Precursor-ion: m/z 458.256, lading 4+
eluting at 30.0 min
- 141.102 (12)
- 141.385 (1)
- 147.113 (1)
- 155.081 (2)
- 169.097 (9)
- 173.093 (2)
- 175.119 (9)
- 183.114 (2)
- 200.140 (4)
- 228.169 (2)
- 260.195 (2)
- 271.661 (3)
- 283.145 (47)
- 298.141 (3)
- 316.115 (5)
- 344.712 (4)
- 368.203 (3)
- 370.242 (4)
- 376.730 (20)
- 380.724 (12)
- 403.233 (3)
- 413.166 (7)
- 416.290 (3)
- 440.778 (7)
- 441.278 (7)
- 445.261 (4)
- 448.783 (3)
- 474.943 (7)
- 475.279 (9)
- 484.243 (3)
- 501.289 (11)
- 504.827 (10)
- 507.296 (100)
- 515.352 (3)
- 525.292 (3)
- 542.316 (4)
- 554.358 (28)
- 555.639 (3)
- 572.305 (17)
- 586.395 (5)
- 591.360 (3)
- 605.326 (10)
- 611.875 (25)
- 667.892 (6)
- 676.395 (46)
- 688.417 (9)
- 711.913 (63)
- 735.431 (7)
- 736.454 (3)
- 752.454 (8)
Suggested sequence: FYPAEDVKKPLPNRR (confidence 0.99)
Chemical formula: C84H132N24O22; Calculated monoisotopic mass: 1828.9948 Da; Explained intensity: 81%; Bond coverage: 11 of 14; Neutral mass: 1828.995 Da; Order taken from the database: F1-Y2, P10-L11, N13-R14
What each peak is: PA-CO internal = 141.102, PA internal = 169.097, y1 = 175.119, y4++ = 271.661, a2 = 283.145, PAE internal = 298.141, AED internal = 316.115, PNR internal = 368.203, y6++ = 376.730, y13++++ = 380.724, PAED internal = 413.166, y7++ = 440.778, y7++ isotope = 441.278, y3 = 445.261, y12+++ = 474.943, y12+++ isotope = 475.279, y8++ = 504.827, y13+++ = 507.296, y4-NH3 = 525.292, y4 = 542.316, y9++ = 554.358, y10++ = 611.875, y11++ = 676.395, y12++ = 711.913, y6-NH3 = 735.431, y6 = 752.454

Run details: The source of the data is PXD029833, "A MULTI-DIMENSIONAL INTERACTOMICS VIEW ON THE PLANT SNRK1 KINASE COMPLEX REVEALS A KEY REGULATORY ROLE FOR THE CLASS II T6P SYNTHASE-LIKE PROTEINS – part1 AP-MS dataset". Source species: Arabidopsis thaliana. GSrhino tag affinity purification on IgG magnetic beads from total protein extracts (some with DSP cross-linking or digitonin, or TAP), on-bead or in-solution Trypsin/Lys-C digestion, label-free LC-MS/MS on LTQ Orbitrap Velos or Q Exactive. The sample was digested using trypsin.